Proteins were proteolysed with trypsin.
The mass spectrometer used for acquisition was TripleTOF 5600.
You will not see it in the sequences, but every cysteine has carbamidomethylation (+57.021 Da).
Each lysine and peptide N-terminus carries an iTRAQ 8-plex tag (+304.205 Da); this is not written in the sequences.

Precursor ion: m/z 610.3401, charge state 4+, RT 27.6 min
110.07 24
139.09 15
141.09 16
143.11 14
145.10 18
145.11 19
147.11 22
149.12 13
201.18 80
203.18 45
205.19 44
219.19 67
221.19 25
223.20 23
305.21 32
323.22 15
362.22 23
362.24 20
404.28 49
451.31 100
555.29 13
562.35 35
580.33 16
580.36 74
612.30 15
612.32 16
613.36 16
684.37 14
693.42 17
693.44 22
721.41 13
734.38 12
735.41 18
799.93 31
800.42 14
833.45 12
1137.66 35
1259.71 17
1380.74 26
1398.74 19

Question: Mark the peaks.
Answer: y1 at 451.31, y2 at 580.36, y3 at 693.44, b1 at 404.28, b5 at 1137.66, b8 at 1398.74, b9 2+ at 735.41, b10 2+ at 799.93, y2-H2O at 562.35, b8-H2O at 1380.74, whole tag at 305.21

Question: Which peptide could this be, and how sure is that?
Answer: VGKEDSSSAEFLEK (confidence 99%)

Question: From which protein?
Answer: Sorting nexin-1 (SNX1, A0ABI8A4Z1), residues 223 to 236.

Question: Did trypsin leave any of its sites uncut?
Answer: After K3; 1 in total.

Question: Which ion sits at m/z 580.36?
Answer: The ion y2 accounts for m/z 580.36: the last 2 residues (EK), charge 1+.